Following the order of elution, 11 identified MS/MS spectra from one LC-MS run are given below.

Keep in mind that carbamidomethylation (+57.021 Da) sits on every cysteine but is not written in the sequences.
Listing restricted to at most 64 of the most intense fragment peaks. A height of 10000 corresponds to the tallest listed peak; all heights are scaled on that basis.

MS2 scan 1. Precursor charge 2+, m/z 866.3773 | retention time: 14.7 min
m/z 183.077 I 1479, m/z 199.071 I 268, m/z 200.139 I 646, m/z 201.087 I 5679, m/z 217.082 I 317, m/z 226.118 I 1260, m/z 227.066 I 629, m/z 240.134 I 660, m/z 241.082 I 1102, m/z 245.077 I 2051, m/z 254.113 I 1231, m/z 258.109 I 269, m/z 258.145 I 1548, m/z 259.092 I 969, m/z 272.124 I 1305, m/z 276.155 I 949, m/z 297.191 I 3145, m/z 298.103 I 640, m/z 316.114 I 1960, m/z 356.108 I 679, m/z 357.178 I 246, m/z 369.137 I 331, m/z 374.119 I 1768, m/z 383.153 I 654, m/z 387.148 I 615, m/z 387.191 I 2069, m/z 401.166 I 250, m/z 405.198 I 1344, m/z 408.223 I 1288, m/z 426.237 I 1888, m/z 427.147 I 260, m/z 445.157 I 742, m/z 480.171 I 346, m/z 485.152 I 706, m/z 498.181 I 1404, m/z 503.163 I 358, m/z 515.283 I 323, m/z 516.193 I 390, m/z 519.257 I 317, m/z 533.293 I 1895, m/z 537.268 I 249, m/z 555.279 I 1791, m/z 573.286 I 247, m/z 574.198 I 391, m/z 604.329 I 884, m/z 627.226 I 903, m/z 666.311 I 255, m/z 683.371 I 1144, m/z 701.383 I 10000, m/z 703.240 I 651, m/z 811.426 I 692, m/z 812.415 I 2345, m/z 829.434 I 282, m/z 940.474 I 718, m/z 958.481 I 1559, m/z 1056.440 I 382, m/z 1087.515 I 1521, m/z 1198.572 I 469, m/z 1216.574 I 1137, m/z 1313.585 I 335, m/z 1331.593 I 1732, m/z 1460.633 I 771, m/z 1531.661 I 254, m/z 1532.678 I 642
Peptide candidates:
  EAAEDEEEQPAKEEK - 90%
Calculated mass: 1730.7483 Da | Precursor mass error: -4.7 ppm | Bonds covered: 12 of 14
Ion assignments: 276.155 = y2 | 405.198 = y3 | 533.293 = y4 | 604.329 = y5 | 701.383 = y6 | 829.434 = y7 | 958.481 = y8 | 1087.515 = y9 | 1216.574 = y10 | 1331.593 = y11 | 1460.633 = y12 | 1531.661 = y13 | 201.087 = b2 | 272.124 = b3 | 401.166 = b4 | 516.193 = b5 | 258.145 = y2-H2O | 387.191 = y3-H2O | 515.283 = y4-H2O | 683.371 = y6-H2O | 811.426 = y7-H2O | 812.415 = y7-NH3 | 940.474 = y8-H2O | 1313.585 = y11-H2O | 183.077 = b2-H2O | 254.113 = b3-H2O | 383.153 = b4-H2O | 498.181 = b5-H2O | 627.226 = b6-H2O | 200.139 = internal-AK | 217.082 = internal-ED-CO | 226.118 = internal-QP | 227.066 = internal-ED-H2O | 241.082 = internal-EE-H2O | 245.077 = internal-ED | 258.109 = internal-EQ | 259.092 = internal-EE | 297.191 = internal-PAK | 298.103 = internal-AED-H2O | 316.114 = internal-AED | 356.108 = internal-EDE-H2O | 369.137 = internal-EEQ-H2O | 374.119 = internal-EDE | 387.148 = internal-EEQ | 426.237 = internal-PAKE | 445.157 = internal-AEDE | 503.163 = internal-EDEE | 555.279 = internal-PAKEE

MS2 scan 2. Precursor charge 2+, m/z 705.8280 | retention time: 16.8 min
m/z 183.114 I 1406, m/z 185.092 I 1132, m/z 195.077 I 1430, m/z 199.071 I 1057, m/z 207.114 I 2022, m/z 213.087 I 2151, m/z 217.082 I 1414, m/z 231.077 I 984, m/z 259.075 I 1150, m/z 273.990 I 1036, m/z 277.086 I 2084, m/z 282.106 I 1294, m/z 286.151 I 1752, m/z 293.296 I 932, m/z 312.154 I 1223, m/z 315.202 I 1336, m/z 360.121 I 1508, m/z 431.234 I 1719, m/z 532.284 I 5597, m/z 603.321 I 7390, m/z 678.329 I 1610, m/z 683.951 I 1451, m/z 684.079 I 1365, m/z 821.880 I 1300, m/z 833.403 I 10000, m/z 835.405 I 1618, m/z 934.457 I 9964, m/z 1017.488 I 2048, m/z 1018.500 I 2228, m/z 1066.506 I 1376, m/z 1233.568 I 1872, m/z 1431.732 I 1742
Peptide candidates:
  ISEM(ox)TETATQQR - 90%
Calculated mass: 1409.6457 Da | Precursor mass error: -3.0 ppm | Bonds covered: 5 of 11
Ion assignments: 431.234 = y3 | 532.284 = y4 | 603.321 = y5 | 833.403 = y7 | 934.457 = y8 | 286.151 = y2-NH3 | 1017.488 = y9-CH4SO | 1233.568 = y11-CH4SO | 183.114 = b2-H2O | 312.154 = b3-H2O | 199.071 = internal-SE-H2O | 217.082 = internal-SE | 259.075 = internal-EM(ox)-H2O | 277.086 = internal-EM(ox) | 1018.500 = y9-CH4SO isotope

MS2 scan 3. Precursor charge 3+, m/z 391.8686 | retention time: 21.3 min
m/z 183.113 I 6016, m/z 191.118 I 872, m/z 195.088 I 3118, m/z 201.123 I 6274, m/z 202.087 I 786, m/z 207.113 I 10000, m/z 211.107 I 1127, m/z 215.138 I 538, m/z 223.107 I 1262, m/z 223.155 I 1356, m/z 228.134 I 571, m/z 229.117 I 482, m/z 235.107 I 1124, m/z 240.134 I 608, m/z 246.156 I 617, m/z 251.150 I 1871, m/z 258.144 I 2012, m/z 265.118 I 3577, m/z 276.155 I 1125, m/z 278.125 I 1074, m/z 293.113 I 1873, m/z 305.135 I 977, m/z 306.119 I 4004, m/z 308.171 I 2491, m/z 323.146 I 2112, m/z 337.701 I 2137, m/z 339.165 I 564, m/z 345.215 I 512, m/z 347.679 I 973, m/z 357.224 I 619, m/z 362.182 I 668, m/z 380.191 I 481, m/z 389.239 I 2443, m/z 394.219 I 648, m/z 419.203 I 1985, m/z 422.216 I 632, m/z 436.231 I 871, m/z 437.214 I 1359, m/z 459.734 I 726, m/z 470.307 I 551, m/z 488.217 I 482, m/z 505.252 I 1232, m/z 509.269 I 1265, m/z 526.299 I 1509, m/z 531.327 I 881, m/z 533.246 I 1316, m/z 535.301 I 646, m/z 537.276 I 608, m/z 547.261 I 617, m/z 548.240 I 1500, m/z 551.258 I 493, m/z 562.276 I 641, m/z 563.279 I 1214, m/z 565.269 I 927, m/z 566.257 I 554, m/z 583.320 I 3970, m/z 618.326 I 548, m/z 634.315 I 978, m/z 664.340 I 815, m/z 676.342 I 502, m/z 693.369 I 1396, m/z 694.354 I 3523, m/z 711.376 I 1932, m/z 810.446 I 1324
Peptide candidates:
  AYEVQGHLEK - 99%
Calculated mass: 1172.5826 Da | Precursor mass error: +1.2 ppm | Bonds covered: 7 of 9
Ion assignments: 276.155 = y2 | 389.239 = y3 | 526.299 = y4 | 583.320 = y5 | 711.376 = y6 | 810.446 = y7 | 235.107 = b2 | 258.144 = y2-H2O | 509.269 = y4-NH3 | 693.369 = y6-H2O | 694.354 = y6-NH3 | 347.679 = y6-NH3++ | 207.113 = a2 | 308.171 = internal-GHL | 323.146 = internal-QGH | 362.182 = internal-HLE-H2O | 380.191 = internal-HLE | 422.216 = internal-VQGH | 436.231 = internal-QGHL | 437.214 = internal-GHLE

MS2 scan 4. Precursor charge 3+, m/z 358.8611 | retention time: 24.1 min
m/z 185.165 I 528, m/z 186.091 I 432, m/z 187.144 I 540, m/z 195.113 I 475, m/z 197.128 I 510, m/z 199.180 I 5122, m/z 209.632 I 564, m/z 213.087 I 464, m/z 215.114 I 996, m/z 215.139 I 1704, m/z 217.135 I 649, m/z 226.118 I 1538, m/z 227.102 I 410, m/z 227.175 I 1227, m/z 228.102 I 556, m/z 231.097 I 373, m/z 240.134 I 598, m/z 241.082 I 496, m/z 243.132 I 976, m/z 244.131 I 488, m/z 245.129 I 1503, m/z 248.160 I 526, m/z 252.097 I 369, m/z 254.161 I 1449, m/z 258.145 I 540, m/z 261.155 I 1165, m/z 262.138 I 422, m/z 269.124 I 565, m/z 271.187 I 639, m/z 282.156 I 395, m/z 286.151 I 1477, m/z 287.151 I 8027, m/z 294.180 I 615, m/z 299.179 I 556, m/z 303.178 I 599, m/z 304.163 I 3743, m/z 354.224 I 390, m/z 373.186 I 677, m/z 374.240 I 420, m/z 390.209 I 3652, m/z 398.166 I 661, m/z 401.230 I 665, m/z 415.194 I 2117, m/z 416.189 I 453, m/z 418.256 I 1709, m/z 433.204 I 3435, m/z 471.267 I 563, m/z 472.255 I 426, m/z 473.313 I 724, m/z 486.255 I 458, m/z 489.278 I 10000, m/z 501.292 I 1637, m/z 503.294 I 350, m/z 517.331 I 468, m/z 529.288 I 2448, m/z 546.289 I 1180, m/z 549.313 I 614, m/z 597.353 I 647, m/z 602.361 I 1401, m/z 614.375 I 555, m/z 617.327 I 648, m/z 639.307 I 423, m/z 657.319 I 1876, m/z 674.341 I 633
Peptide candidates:
  FRPQLEER - 99%
Calculated mass: 1073.5618 Da | Precursor mass error: -0.3 ppm | Bonds covered: 4 of 7
Ion assignments: 304.163 = y2 | 433.204 = y3 | 546.289 = y4 | 674.341 = y5 | 401.230 = b3 | 529.288 = b4 | 286.151 = y2-H2O | 415.194 = y3-H2O | 657.319 = y5-NH3 | 287.151 = b2-NH3 | 501.292 = a4

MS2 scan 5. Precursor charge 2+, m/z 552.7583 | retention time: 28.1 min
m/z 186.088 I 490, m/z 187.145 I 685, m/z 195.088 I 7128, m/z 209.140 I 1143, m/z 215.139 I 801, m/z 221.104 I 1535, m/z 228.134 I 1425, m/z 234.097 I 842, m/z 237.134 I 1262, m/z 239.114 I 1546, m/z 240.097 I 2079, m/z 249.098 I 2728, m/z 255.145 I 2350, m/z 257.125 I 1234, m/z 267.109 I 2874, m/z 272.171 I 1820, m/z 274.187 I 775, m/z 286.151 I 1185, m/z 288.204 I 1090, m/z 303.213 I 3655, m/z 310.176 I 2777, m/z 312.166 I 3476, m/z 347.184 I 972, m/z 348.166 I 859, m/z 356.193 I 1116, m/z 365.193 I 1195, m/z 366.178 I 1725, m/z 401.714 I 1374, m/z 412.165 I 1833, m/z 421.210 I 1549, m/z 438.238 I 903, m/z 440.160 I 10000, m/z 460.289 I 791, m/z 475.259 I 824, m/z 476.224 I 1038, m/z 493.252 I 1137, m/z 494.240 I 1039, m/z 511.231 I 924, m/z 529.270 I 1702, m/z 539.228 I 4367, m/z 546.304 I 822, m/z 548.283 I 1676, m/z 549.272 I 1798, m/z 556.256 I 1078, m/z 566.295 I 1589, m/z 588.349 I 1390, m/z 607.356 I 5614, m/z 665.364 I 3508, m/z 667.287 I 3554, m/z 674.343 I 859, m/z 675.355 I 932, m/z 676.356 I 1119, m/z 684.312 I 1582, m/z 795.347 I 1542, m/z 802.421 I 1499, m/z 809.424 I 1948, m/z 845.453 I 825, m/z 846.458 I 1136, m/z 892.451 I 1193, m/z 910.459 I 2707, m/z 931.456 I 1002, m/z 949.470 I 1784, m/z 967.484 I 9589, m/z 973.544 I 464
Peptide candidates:
  (ac)-MEHVQQYK - 90%
Calculated mass: 1103.5070 Da | Precursor mass error: -4.5 ppm | Bonds covered: 6 of 7
Ion assignments: 310.176 = y2 | 438.238 = y3 | 566.295 = y4 | 665.364 = y5 | 802.421 = y6 | 401.714 = y6++ | 931.456 = y7 | 440.160 = b3 | 539.228 = b4 | 667.287 = b5 | 795.347 = b6 | 421.210 = y3-NH3 | 548.283 = y4-H2O | 549.272 = y4-NH3 | 412.165 = a3 | 511.231 = a4 | 348.166 = internal-EHV-H2O | 356.193 = internal-VQQ | 365.193 = internal-HVQ | 366.178 = internal-EHV | 493.252 = internal-HVQQ | 494.240 = internal-EHVQ

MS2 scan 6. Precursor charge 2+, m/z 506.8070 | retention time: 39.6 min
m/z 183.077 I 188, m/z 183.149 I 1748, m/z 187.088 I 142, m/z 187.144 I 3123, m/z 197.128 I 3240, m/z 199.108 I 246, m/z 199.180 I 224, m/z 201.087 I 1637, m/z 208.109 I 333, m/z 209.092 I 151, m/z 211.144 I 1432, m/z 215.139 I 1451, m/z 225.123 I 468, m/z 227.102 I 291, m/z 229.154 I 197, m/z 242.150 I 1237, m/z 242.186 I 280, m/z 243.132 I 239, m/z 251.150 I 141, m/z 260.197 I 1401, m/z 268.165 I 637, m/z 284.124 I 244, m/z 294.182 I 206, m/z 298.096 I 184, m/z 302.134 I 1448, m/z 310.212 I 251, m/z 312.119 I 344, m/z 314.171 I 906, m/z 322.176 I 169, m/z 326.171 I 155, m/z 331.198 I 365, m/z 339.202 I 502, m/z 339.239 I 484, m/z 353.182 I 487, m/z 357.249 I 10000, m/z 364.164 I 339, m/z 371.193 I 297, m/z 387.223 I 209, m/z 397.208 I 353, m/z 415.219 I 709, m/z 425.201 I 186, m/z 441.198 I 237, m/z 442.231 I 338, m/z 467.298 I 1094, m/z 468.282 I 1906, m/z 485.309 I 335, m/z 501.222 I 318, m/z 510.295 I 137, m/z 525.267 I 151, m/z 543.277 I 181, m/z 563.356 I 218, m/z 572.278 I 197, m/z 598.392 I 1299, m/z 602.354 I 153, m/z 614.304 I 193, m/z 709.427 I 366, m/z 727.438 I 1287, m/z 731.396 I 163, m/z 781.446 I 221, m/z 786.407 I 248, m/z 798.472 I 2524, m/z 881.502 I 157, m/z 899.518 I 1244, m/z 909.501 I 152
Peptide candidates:
  LTAELQPLK - 99%
Calculated mass: 1011.5964 Da | Precursor mass error: +3.0 ppm | Bonds covered: 7 of 8
Ion assignments: 260.197 = y2 | 357.249 = y3 | 485.309 = y4 | 598.392 = y5 | 727.438 = y6 | 798.472 = y7 | 899.518 = y8 | 215.139 = b2 | 415.219 = b4 | 242.186 = y2-H2O | 339.239 = y3-H2O | 467.298 = y4-H2O | 468.282 = y4-NH3 | 709.427 = y6-H2O | 781.446 = y7-NH3 | 881.502 = y8-H2O | 197.128 = b2-H2O | 268.165 = b3-H2O | 397.208 = b4-H2O | 510.295 = b5-H2O | 187.144 = a2 | 387.223 = a4 | 183.077 = internal-AE-H2O | 183.149 = internal-PL-CO | 201.087 = internal-AE | 211.144 = internal-PL | 225.123 = internal-EL-H2O | 242.150 = internal-LQ | 243.132 = internal-EL | 284.124 = internal-TAE-H2O | 302.134 = internal-TAE | 314.171 = internal-AEL | 339.202 = internal-LQP | 353.182 = internal-ELQ-H2O | 371.193 = internal-ELQ | 442.231 = internal-AELQ

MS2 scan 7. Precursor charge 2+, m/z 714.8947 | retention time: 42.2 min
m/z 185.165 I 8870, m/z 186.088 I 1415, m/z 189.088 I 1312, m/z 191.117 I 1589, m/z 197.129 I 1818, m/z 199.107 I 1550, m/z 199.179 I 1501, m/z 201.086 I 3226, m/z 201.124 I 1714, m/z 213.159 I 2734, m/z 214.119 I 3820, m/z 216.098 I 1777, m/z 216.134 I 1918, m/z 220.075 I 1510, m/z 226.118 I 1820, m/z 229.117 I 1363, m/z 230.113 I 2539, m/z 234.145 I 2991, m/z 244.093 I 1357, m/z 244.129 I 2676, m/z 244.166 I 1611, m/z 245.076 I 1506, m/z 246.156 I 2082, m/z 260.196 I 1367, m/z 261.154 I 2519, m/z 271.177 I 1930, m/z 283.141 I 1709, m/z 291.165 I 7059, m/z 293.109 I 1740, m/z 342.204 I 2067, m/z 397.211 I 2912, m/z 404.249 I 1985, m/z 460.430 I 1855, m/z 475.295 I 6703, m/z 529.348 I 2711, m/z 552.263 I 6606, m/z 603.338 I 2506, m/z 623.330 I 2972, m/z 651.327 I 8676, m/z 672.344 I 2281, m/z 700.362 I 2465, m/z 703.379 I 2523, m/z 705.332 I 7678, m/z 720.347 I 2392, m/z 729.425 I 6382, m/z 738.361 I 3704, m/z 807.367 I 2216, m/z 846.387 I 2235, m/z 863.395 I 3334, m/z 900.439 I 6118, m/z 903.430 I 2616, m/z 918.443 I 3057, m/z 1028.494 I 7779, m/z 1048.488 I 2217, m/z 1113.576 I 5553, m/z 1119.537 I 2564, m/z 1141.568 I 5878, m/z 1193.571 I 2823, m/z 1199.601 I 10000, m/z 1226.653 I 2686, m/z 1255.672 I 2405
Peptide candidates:
  LVSERDAEQLLR - 90%
Calculated mass: 1427.7732 Da | Precursor mass error: +1.1 ppm | Bonds covered: 4 of 11
Ion assignments: 529.348 = y4 | 729.425 = y6 | 213.159 = b2 | 700.362 = b6 | 900.439 = b8 | 1028.494 = b9 | 271.177 = y2-NH3 | 1199.601 = y10-NH3 | 185.165 = a2

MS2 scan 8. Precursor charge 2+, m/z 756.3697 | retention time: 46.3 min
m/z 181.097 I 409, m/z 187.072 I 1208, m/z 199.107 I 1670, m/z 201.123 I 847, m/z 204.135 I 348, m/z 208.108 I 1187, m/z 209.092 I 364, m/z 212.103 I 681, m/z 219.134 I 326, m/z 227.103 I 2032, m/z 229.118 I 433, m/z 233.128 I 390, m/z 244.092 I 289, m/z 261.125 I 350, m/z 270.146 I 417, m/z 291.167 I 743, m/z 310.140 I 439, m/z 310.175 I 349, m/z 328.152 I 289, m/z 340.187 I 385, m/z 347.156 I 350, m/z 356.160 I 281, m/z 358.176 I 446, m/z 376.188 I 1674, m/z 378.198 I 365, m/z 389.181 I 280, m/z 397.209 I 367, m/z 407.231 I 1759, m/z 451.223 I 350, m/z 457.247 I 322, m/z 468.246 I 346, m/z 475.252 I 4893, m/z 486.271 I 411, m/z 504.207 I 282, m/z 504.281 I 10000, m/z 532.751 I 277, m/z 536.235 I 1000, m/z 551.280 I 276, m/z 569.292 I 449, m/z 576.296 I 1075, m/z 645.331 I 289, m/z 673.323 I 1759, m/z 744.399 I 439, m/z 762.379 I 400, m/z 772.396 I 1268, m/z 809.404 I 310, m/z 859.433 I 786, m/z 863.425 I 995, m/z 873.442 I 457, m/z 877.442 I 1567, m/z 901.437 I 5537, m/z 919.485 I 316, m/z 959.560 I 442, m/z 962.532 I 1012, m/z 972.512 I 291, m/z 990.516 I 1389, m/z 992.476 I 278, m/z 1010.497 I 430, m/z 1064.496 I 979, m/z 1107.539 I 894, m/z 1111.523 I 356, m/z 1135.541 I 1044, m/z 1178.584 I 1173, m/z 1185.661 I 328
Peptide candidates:
  RSEAASAVEYAASTV - 90%
Calculated mass: 1510.7264 Da | Precursor mass error: -1.0 ppm | Bonds covered: 6 of 14
Ion assignments: 219.134 = y2 | 673.323 = b7 | 772.396 = b8 | 901.437 = b9 | 451.223 = b9++ | 1064.496 = b10 | 532.751 = b10++ | 1135.541 = b11 | 201.123 = y2-H2O | 356.160 = b3-NH3 | 645.331 = a7 | 744.399 = a8 | 873.442 = a9 | 1107.539 = a11

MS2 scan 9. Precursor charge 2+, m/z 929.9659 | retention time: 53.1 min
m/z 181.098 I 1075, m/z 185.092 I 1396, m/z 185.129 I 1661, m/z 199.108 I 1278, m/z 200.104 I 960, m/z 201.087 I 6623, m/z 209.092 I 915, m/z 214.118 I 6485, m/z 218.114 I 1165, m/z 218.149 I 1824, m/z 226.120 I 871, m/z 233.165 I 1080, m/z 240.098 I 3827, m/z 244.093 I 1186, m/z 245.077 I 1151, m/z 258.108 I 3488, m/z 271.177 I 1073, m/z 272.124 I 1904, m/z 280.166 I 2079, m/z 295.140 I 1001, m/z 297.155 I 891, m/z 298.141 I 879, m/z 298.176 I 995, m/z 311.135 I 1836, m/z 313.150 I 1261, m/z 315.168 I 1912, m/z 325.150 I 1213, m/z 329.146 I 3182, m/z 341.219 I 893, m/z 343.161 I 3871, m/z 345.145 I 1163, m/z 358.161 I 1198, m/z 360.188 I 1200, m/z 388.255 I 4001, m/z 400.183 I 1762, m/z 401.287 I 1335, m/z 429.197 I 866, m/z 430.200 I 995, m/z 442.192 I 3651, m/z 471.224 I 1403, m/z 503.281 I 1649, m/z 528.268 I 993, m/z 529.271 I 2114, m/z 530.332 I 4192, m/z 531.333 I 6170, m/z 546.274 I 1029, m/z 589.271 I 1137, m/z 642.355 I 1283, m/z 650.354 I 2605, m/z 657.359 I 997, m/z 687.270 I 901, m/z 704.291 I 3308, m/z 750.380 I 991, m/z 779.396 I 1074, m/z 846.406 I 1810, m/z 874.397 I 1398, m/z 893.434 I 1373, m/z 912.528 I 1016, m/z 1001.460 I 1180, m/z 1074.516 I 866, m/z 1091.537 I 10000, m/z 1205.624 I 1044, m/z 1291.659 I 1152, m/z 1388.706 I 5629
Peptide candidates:
  AAAEQPSLPTNEFDGLAK - 99%
Calculated mass: 1857.9109 Da | Precursor mass error: +3.4 ppm | Bonds covered: 11 of 17
Ion assignments: 218.149 = y2 | 388.255 = y4 | 503.281 = y5 | 650.354 = y6 | 779.396 = y7 | 893.434 = y8 | 1091.537 = y10 | 546.274 = y10++ | 1291.659 = y12 | 1388.706 = y13 | 214.118 = b3 | 343.161 = b4 | 471.224 = b5 | 1074.516 = y10-NH3 | 325.150 = b4-H2O | 750.380 = b8-H2O | 315.168 = a4 | 272.124 = internal-AAE | 280.166 = internal-PSL-H2O | 295.140 = internal-QPS-H2O | 298.176 = internal-PSL | 311.135 = internal-AEQ-H2O | 313.150 = internal-QPS | 329.146 = internal-AEQ | 400.183 = internal-AAEQ | 442.192 = internal-EQPS | 704.291 = internal-PTNEFD

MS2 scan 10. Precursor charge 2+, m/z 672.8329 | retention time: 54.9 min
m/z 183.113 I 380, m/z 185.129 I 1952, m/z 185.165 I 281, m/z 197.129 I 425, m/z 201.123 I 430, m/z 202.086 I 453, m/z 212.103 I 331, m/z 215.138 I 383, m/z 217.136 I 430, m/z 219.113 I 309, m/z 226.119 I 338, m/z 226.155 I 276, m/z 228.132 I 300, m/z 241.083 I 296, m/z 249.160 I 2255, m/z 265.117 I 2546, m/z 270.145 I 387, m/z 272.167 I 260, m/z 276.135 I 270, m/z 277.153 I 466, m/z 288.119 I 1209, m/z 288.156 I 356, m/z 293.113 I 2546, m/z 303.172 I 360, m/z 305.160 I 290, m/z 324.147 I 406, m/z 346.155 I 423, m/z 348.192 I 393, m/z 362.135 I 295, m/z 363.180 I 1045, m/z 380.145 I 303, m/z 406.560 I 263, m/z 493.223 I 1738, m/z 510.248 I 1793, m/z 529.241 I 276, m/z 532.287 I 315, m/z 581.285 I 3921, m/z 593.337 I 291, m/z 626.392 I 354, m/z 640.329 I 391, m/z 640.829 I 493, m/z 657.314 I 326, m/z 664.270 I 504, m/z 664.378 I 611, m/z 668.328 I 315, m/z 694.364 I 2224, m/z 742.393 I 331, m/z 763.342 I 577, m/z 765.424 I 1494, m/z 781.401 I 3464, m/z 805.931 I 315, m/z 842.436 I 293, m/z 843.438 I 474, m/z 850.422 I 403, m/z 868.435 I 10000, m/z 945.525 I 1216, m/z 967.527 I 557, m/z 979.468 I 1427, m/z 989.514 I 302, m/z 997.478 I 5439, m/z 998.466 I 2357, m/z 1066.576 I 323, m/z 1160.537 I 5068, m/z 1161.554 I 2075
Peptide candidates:
  ALYESSIAFGMR - 99%
Calculated mass: 1343.6544 Da | Precursor mass error: -2.3 ppm | Bonds covered: 8 of 11
Ion assignments: 363.180 = y3 | 510.248 = y4 | 581.285 = y5 | 694.364 = y6 | 781.401 = y7 | 868.435 = y8 | 997.478 = y9 | 1160.537 = y10 | 185.129 = b2 | 348.192 = b3 | 346.155 = y3-NH3 | 493.223 = y4-NH3 | 850.422 = y8-H2O | 979.468 = y9-H2O | 183.113 = internal-SI-H2O | 201.123 = internal-SI | 219.113 = internal-AF | 249.160 = internal-LY-CO | 265.117 = internal-YE-CO | 270.145 = internal-SSI-H2O | 276.135 = internal-AFG | 277.153 = internal-LY | 288.156 = internal-SSI | 293.113 = internal-YE | 362.135 = internal-YES-H2O | 380.145 = internal-YES

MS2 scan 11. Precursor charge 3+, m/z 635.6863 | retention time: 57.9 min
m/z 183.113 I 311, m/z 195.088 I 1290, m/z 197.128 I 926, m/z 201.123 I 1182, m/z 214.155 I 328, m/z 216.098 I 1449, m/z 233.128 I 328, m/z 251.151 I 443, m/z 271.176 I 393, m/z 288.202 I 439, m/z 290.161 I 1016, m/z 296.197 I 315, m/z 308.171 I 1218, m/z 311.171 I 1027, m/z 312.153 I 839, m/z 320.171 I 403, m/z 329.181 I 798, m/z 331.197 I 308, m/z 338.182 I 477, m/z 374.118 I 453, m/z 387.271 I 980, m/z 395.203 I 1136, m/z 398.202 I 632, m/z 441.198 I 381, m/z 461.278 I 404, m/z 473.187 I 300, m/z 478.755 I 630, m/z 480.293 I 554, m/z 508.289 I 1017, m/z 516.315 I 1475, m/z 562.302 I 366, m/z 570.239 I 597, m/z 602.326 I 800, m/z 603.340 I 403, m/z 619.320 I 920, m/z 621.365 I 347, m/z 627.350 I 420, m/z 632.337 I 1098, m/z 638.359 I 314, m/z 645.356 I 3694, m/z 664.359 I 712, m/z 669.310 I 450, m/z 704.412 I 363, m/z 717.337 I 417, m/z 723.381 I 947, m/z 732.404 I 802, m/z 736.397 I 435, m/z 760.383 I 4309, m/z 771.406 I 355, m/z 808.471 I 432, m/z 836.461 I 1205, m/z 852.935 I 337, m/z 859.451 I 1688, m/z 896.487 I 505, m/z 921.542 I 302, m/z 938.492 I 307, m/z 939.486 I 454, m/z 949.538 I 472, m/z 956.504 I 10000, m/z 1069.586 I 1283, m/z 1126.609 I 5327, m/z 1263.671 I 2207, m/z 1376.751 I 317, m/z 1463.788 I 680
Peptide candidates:
  LSQISLHGLPVDEEVLR - 99%
Calculated mass: 1904.0367 Da | Precursor mass error: +0.2 ppm | Bonds covered: 15 of 16
Ion assignments: 288.202 = y2 | 387.271 = y3 | 516.315 = y4 | 645.356 = y5 | 760.383 = y6 | 859.451 = y7 | 956.504 = y8 | 478.755 = y8++ | 1069.586 = y9 | 1126.609 = y10 | 1263.671 = y11 | 632.337 = y11++ | 1376.751 = y12 | 1463.788 = y13 | 896.487 = y16++ | 201.123 = b2 | 329.181 = b3 | 836.461 = b8 | 949.538 = b9 | 271.176 = y2-NH3 | 627.350 = y5-H2O | 938.492 = y8-H2O | 183.113 = b2-H2O | 311.171 = b3-H2O | 312.153 = b3-NH3 | 808.471 = a8 | 195.088 = internal-HG | 197.128 = internal-PV | 216.098 = internal-SQ | 251.151 = internal-LH | 308.171 = internal-LHG | 320.171 = internal-SLH-H2O | 338.182 = internal-SLH | 374.118 = internal-DEE | 395.203 = internal-SLHG | 441.198 = internal-PVDE | 473.187 = internal-VDEE | 570.239 = internal-PVDEE | 669.310 = internal-PVDEEV

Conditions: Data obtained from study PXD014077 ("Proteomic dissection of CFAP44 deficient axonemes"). Derived from Leishmania mexicana MHOM/GT/2001/U1103. The proteins had been digested by trypsin. Instrument: Q Exactive, HCD.